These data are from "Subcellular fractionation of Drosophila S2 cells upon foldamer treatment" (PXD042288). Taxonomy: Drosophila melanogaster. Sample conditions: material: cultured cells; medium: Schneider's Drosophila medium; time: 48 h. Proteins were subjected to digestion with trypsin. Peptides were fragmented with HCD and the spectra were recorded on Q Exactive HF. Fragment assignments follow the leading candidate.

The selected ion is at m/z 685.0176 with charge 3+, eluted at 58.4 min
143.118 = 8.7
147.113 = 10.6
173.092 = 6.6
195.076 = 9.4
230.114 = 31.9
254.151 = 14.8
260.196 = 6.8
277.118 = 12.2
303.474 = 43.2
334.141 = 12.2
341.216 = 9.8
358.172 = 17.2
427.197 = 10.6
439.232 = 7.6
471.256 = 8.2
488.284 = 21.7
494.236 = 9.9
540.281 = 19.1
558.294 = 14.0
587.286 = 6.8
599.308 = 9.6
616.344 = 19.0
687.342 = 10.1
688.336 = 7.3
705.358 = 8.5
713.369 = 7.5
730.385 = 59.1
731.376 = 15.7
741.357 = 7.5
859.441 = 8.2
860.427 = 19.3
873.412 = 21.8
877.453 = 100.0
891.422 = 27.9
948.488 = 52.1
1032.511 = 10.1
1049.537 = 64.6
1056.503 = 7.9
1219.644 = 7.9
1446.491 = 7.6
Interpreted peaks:
y1 +K: 147.113
y2 +L: 260.196
y4 +NN: 488.284
y5 +Q: 616.344
y6 +N: 730.385
y7 +F: 877.453
y7^2: 439.232
y8 +A: 948.488
y9 +T: 1049.537
y11 +GI: 1219.644
b2 +TQ: 230.114
b3 +Q: 358.172
b5 +SI: 558.294
b6 +F: 705.358
b8 +EG: 891.422
y4-NH3: 471.256
y5-NH3: 599.308
y7-NH3: 860.427
y9-NH3: 1032.511
b4-H2O: 427.197
b5-H2O: 540.281
b6-H2O: 687.342
b6-NH3: 688.336
b8-H2O: 873.412
internal-TA: 173.092
internal-FE: 277.118
internal-FEG: 334.141
Putative IDs:
  TQQSIFEGITAFNQNNLK, 99%
PTMs: none; Theoretical neutral mass: 2052.0276 Da; Matched intensity: 79%; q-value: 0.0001; Residues the ladder does not order: T1-Q2, S4-I5